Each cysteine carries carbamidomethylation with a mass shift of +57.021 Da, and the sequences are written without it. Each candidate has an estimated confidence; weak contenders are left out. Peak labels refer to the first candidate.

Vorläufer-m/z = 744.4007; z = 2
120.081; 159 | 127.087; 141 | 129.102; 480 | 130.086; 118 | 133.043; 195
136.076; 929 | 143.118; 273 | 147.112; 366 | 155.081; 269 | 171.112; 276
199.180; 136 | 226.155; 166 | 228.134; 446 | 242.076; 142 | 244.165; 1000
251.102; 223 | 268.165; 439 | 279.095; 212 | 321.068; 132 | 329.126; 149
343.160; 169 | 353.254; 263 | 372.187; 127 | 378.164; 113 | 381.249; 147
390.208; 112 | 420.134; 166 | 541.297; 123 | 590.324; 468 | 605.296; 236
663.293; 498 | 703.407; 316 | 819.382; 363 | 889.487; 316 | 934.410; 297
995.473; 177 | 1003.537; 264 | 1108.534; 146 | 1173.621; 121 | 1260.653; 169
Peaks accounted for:
m/z 390.208: y3+
m/z 590.324: y5+
m/z 703.407: y6+
m/z 889.487: y7+
m/z 1003.537: y8+
m/z 1260.653: y11+
m/z 228.134: b2+
m/z 372.187: b4+
Possible sequences:
#1 LNSGLNWLSLQSR	0.99
Modified residues: none | Molecular formula: C65H106N20O20 | Error: -1.6 ppm | Bonds covered: 7 of 12 | Protein: SH3 domain-containing protein (TRIADDRAFT_59818, B3S6I6) | Precursor neutral mass: 1486.787 Da

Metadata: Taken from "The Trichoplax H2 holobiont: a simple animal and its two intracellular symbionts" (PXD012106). organism=Trichoplax sp. H2. Conditions of this sample: material: whole animals. Proteolytic enzyme: trypsin. Data were collected with HCD fragmentation on Q Exactive.